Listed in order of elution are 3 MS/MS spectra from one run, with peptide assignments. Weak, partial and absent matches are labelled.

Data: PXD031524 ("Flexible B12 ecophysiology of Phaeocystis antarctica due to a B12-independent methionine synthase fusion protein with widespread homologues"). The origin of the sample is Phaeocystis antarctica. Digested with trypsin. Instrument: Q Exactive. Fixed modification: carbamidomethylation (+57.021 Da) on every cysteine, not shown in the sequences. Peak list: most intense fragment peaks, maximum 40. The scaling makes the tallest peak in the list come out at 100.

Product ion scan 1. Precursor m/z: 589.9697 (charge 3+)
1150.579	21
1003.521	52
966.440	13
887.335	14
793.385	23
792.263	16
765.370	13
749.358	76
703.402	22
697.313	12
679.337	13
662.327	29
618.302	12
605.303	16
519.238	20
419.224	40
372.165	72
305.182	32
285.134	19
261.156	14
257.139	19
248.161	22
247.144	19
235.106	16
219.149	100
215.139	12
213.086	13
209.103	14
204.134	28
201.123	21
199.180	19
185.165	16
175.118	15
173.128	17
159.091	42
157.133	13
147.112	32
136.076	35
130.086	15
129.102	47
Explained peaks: 147.112 = y1, 204.134 = y2, 305.182 = y3, 679.337 = y6, 793.385 = y7, 1003.521 = y9, 1150.579 = y10, 247.144 = b2, 618.302 = b5, 765.370 = b6, 129.102 = y1-18, 130.086 = y1-17, 201.123 = y4-17^2, 219.149 = a2, 209.103 = internal AH, 215.139 = internal TI, 235.106 = internal YA, 257.139 = internal HF-28, 285.134 = internal HF, 372.165 = internal YAH, 136.076 = immonium Y
Candidate peptides:
1. FVYAHFPINCTITGK (almost certain, 99%)
Calculated monoisotopic mass: 1766.8814 Da

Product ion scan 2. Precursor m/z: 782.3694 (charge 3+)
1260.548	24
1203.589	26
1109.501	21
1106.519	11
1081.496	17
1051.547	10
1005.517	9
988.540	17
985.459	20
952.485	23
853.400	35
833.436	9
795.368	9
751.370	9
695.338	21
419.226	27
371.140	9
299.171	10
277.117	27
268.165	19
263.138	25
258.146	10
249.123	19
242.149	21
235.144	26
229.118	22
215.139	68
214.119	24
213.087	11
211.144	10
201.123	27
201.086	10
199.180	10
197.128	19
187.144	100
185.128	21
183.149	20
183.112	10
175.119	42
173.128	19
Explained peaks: 419.226 = y4, 695.338 = y6, 853.400 = y8, 1260.548 = y11, 215.139 = b2, 197.128 = b2-18, 187.144 = a2
Candidate peptides:
1. TIIWNGPM[+15.9949]GVFEMASFENGTK (more likely than not, 65%)
2. TIIWNGPMGVFEM[+15.9949]ASFENGTK (less likely, 25%)
Too few site-determining ions to place the modification firmly.

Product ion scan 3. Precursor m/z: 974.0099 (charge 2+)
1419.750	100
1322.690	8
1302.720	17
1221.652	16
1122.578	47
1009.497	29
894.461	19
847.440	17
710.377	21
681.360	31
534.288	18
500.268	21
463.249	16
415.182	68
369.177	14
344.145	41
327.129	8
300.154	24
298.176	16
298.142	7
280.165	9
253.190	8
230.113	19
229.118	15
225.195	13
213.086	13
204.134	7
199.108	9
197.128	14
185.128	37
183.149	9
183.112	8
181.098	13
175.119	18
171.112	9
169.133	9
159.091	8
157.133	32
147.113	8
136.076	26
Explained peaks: 147.113 = y1, 204.134 = y2, 463.249 = y5, 534.288 = y6, 681.360 = y7, 894.461 = y9, 1009.497 = y10, 1122.578 = y11, 1221.652 = y12, 1322.690 = y13, 1419.750 = y14, 710.377 = y14^2, 185.128 = b2, 300.154 = b3, 415.182 = b4, 157.133 = a2, 171.112 = internal PT-28, 181.098 = internal PT-18, 199.108 = internal PT, 229.118 = internal LD, 230.113 = internal TAG, 280.165 = internal PTV-18, 298.176 = internal PTV, 344.145 = internal LDD
Candidate peptides:
1. ALDDLPTVLDNVFASTAGK (almost certain, 99%)
Calculated monoisotopic mass: 1945.9997 Da